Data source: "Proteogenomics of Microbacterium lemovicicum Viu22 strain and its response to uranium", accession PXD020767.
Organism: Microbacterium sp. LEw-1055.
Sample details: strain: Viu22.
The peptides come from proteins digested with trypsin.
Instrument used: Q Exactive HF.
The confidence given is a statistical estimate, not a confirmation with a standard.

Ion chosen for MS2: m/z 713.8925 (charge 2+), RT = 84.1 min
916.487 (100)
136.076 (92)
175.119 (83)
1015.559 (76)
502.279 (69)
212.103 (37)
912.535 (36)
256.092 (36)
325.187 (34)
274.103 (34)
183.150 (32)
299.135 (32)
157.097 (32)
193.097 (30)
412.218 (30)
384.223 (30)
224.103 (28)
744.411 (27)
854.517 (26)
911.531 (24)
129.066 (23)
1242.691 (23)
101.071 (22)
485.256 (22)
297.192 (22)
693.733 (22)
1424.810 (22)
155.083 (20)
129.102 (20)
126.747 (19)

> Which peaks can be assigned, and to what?
m/z 916.49: y8
m/z 175.12: y1
m/z 1015.56: y9
m/z 502.28: y4
m/z 212.10: internal PGG
m/z 325.19: internal PGGL
m/z 299.14: b4
m/z 157.10: a2
m/z 412.22: b5
m/z 384.22: a5
m/z 224.10: b3-H2O
m/z 744.41: y6
m/z 1242.69: y12
m/z 485.26: y4-NH3
m/z 155.08: internal PG

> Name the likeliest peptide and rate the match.
SPGGLVTALEPVMR [0.99]

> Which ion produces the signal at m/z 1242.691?
The m/z 1242.691 peak is y12, meaning the last 12 residues (GGLVTALEPVMR), charge 1+.

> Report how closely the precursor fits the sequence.
Since the calculated m/z is 713.8898, the error works out to +3.8 ppm.